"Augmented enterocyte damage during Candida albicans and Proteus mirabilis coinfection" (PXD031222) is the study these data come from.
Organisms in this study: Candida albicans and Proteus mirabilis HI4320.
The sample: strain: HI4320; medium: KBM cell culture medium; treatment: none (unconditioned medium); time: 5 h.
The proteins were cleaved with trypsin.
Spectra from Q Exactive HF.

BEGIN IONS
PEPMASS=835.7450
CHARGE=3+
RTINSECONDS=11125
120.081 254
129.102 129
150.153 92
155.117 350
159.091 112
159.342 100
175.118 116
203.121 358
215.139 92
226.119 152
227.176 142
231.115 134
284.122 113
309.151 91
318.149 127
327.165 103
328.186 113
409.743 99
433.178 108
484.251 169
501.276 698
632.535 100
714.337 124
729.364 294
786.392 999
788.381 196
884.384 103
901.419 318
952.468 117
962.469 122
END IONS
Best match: VMSMVDSVLLLVDAMDGPMPQTR
Probability correct: 90%
Elemental formula: C106H181N27O34S4; Theoretical neutral mass: 2504.2147 Da; Precursor error: -0.6 ppm; Matched intensity: 67%; Cleavages seen: 8 of 22; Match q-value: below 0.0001; From protein: Large ribosomal subunit assembly factor BipA (typA, B4EZC1); Residues: 88-110; Taxon: Proteus mirabilis; Precursor neutral mass: 2504.213 Da
Assigned peaks: y(1) = 175.118, y(4) = 501.276, y(6) = 729.364, y(7) = 786.392, y(8) = 901.419, b(2) = 231.115, b(3) = 318.149, b(9) = 962.469, y(4)-NH3 = 484.251, y(8)-NH3 = 884.384, a(2) = 203.121, int(PQ) = 226.119, int(LL) = 227.176, int(PQT) = 327.165, int(LVD) = 328.186, int(SMVD) = 433.178